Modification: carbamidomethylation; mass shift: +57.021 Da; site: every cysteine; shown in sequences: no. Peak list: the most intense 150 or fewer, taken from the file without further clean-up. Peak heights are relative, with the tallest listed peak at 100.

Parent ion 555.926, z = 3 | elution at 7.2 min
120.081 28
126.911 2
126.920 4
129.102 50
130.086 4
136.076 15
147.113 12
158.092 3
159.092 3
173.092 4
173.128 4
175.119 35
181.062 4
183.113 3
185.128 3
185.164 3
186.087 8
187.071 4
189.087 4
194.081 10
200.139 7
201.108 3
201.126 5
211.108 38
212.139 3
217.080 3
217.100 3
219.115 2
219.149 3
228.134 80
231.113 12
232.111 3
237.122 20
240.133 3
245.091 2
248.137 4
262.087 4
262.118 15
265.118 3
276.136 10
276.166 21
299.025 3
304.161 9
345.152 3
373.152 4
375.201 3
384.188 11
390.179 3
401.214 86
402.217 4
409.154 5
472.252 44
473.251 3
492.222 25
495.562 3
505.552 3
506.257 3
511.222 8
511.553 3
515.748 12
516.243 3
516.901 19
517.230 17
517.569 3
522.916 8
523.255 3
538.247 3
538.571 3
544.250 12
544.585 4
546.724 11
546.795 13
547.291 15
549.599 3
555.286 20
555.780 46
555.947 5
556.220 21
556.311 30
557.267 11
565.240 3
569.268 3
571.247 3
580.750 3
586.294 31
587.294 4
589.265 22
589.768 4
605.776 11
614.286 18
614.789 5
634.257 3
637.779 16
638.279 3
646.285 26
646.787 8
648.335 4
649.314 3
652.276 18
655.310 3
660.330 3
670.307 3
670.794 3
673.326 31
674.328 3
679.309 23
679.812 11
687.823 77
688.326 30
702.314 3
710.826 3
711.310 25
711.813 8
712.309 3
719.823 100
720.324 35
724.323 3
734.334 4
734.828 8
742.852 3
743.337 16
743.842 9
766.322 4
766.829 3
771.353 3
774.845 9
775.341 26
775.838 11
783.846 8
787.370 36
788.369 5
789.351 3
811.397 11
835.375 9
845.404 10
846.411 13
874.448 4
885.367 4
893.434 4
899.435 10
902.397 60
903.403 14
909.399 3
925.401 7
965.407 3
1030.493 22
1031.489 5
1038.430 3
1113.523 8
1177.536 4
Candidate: VQFNM[Oxidation]KDNSNAPER
ID confidence: firm
Modifications: oxidation on M5; Share of listed intensity explained: 60%; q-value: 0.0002; Protein match: Far upstream element-binding protein 3 (FUBP3, A0A2B4SA51); Taxon: Stylophora pistillata; Neutral mass: 1664.756 Da
Fragment assignments:
719.823	y12++
401.214	y3
228.134	b2
687.823	y12-CH4SO++
902.397	y8
472.252	y4
211.108	b2-NH3
787.370	y7
175.119	y1
720.324	y12++ isotope
586.294	y5
673.326	y6
688.326	y12-CH4SO++ isotope
120.081	F immonium
646.285	y11++
775.341	y13-NH3++
711.310	y12-NH3++
1030.493	y9
589.265	y10++
614.286	y11-CH4SO++
637.779	y11-NH3++
262.118	internal FN
903.403	y8 isotope
515.748	y9++
384.188	y3-NH3
557.267	y10-CH4SO++
775.838	y13-NH3++ isotope
276.136	internal QF
304.161	y2
774.845	y13-H2O++
1113.523	y10-CH4SO
646.787	y11++ isotope
186.087	internal NA
711.813	y12-NH3++ isotope
783.846	y13++
200.139	a2
614.789	y11-CH4SO++ isotope
409.154	internal FNM[Oxidation]
788.369	y7 isotope
1031.489	y9 isotope
262.087	internal NM[Oxidation]
1177.536	y10
402.217	y3 isotope
589.768	y10++ isotope
248.137	internal QF-CO
885.367	y8-NH3
587.294	y5 isotope
569.268	y5-NH3
674.328	y6 isotope
390.179	internal QFN
473.251	y4 isotope
580.750	y10-NH3++
158.092	y1-NH3
375.201	b3
201.108	y3++
712.309	y12-NH3++ 2nd isotope
655.310	y6-H2O
638.279	y11-NH3++ isotope

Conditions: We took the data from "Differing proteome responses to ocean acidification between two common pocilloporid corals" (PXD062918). Source organism: Stylophora pistillata. Tissue lysed in 5% SDS buffer with grinding and sonication, reduced (DTT), alkylated (IAA), ethanol-precipitated, digested with trypsin, C18 SPE desalted; label-free LC-MS/MS on Q Exactive HF (P. damicornis) and Orbitrap Fusion Lumos. Recorded for this sample: material: whole body tissue; treatment: seawater pCO2 ~940 ppm; time: 62 days; medium: seawater at 28 C; method: Q Exactive HF, label-free. Peptides were produced with trypsin as the protease. For these spectra the fragmentation method was HCD.